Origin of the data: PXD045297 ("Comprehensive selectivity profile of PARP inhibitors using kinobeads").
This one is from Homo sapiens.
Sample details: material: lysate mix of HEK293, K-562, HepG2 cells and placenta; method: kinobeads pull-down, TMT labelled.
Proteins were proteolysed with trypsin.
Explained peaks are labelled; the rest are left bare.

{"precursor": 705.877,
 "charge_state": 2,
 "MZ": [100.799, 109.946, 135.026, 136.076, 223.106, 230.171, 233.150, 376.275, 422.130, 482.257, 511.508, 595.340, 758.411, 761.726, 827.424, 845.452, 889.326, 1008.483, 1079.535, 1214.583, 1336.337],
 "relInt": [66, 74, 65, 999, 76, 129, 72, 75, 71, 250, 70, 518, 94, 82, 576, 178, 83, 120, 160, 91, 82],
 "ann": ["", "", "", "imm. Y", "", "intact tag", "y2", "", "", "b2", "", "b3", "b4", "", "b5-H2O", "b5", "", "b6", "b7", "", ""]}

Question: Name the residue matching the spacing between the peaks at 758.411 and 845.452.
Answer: That is a gap of 87.041, so it matches serine (S) (residue mass 87.032).

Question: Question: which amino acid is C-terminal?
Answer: T = threonine.

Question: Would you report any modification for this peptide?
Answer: Yes - a TMT 6/10/11-plex tag on the N-terminus.

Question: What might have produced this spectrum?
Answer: {"(tmt)-HDIYSYAVIT": "99%"}

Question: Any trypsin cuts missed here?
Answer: Count: 0.

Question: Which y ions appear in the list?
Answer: y2.

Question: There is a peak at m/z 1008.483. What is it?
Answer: The identity of the m/z 1008.483 peak is b6: the first 6 residues (HDIYSY), charge 1+.